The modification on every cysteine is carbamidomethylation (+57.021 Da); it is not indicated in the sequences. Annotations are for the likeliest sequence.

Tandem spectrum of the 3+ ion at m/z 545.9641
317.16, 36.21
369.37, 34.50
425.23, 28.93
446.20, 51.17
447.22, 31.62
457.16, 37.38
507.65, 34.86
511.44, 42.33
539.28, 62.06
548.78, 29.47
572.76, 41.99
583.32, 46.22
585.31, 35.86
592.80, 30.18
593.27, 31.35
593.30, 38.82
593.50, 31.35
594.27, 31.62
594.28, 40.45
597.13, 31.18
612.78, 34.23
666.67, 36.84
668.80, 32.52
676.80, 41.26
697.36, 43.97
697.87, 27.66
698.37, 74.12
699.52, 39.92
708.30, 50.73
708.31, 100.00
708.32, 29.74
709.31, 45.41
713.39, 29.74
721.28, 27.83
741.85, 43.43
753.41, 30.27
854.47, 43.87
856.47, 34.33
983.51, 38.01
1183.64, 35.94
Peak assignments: y3 (425.23); y4 (539.28); y6 (753.41); y7 (854.47); y8 (983.51); y9²⁺ (548.78); y10 (1183.64); y10²⁺ (592.80); y12²⁺ (697.36)
Proposed peptide: NQPLSLETTINLHR 0.99
Mods: none; Monoisotopic mass: 1634.8740 Da; Backbone bonds with an ion: 8 of 13; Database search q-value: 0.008; Protein: 60S large subunit ribosomal protein eL31 (A0A7L5NT37); Protein positions: 45-58; Order not shown by the fragments: N1-Q2, P3-L4, T9-I10, L12-R14

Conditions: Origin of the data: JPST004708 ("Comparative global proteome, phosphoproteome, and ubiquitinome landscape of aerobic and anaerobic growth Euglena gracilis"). Source organism: Euglena gracilis. Recorded for this sample: strain: NIES-48; material: cells; treatment: anaerobic (sealed, dark, no shaking, 2 days); medium: nitrogen-free modified Cramer-Myers medium pH 3.5; extract: K-epsilon-GG ubiquitin remnant peptide enrichment; method: timsTOF HT, 60 min gradient, DDA. Digestion: trypsin. Fragments were measured at unit resolution, so match them within 0.5 m/z.